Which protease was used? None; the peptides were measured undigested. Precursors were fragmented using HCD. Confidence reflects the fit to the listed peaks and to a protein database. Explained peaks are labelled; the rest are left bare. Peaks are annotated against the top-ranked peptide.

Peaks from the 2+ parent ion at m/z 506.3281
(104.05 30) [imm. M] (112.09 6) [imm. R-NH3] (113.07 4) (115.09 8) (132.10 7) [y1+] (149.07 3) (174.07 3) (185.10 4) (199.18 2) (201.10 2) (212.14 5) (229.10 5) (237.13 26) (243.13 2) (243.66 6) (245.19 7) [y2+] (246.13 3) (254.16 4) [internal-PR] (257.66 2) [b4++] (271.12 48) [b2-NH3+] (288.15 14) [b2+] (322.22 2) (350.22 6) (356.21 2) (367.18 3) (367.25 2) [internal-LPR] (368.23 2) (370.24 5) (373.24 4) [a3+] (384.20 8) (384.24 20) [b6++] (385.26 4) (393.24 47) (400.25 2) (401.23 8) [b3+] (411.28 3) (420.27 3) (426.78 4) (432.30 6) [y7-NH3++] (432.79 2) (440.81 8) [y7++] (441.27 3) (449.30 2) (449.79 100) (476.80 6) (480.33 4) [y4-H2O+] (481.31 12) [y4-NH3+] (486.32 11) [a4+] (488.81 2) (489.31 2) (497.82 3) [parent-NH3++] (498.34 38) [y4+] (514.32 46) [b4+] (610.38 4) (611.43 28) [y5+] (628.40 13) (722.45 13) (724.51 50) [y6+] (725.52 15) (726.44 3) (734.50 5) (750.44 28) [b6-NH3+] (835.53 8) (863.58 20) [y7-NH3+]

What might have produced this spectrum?
MRLLPRLL
Certainty: 0.99

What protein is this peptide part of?
Translocon-associated protein subunit alpha (SSR1, P43307), residues 1 to 8.

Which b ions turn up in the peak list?
b2, b3, b4 and b6.

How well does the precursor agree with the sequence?
That is an error of -0.6 ppm, since the calculated m/z is 506.3284.